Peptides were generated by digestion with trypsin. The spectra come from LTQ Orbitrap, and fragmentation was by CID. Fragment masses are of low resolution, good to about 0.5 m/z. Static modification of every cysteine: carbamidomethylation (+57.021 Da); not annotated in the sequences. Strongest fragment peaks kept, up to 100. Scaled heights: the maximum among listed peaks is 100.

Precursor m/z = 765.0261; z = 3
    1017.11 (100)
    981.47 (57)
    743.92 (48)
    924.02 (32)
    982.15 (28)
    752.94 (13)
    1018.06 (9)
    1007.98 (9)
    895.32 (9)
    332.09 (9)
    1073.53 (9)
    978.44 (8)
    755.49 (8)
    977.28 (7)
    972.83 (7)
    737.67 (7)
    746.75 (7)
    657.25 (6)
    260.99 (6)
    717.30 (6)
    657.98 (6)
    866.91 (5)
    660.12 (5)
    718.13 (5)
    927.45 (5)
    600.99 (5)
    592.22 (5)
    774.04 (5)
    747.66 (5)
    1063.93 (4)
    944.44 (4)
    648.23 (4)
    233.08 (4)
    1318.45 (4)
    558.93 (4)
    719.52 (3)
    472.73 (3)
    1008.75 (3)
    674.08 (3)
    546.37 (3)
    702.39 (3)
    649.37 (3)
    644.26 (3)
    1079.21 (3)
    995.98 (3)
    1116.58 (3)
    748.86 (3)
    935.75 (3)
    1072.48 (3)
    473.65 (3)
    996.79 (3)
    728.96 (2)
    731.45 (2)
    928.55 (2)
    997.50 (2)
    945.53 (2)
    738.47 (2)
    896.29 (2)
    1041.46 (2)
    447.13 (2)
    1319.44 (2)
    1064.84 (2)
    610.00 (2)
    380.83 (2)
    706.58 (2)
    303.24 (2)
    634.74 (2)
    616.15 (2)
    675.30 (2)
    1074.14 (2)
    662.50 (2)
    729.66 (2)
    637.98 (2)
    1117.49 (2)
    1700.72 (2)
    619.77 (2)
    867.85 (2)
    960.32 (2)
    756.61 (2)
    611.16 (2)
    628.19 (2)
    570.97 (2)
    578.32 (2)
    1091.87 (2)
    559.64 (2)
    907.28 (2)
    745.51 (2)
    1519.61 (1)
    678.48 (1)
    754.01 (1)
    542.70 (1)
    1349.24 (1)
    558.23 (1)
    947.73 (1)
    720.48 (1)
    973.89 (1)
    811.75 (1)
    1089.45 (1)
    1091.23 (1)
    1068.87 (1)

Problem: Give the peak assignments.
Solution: {"1017.11": "y20(2+)", "981.47": "y19(2+)", "924.02": "y18(2+)", "1007.98": "y20-H2O(2+)", "895.32": "y17(2+)", "332.09": "b3", "1073.53": "y21(2+)", "260.99": "b2", "717.30": "y14(2+)", "866.91": "y16(2+)", "660.12": "y13(2+)", "774.04": "y15(2+)", "944.44": "y9", "233.08": "a2", "558.93": "y11(2+)", "546.37": "y5", "995.98": "b19(2+)", "1116.58": "y11", "945.53": "y9+i", "1041.46": "y10-H2O", "447.13": "b4", "303.24": "y3", "1117.49": "y11+i", "1519.61": "b15"}

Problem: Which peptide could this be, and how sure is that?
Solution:
- M(+15.99)LADGGWIDSDGDGIVEKDGVK, near certain, 99%